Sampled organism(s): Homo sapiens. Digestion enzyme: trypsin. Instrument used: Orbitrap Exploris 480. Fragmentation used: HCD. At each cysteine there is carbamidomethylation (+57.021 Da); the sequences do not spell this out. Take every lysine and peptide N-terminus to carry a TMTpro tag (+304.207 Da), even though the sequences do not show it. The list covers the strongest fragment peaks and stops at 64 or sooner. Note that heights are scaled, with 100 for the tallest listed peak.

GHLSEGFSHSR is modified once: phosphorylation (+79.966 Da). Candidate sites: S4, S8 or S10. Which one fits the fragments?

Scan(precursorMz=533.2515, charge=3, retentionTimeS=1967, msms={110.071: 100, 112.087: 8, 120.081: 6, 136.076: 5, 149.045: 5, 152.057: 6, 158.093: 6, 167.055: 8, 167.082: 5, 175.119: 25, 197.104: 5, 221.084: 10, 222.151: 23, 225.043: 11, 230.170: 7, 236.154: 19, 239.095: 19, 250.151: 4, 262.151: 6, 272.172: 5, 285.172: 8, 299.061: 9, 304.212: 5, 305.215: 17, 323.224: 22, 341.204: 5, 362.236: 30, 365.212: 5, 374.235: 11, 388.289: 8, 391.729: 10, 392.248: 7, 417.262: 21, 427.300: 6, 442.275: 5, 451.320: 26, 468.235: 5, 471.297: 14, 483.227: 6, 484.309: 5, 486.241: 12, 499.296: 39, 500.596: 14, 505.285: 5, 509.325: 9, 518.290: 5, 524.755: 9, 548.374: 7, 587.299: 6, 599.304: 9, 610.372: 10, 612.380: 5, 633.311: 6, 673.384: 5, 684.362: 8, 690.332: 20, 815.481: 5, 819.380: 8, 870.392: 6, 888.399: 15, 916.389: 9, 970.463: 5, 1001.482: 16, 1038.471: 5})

Assigned site S4: GHLS(+79.97)EGFSHSR. Ion(s) y4 at 486.241, y6 at 690.332 and y7 at 819.380: match for S4, no match for S8. The ions y4 at 486.241, y6 at 690.332 and y7 at 819.380 fit S4 and not S10.

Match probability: 0.99
Peak assignments:
110.071: Imm-H
499.296: b2
362.236: b1
175.119: y1
690.332: y6
305.215: intact tag
1001.482: y9-H3PO4
888.399: y8-H3PO4
500.596: parent-H3PO4^3
471.297: a2
486.241: y4
819.380: y7
112.087: Imm-R-NH3
633.311: y5
483.227: b6^2
262.151: y2
120.081: Imm-F
158.093: y1-NH3
341.204: b4-H3PO4^2
468.235: y4-H2O
612.380: b3
250.151: b2^2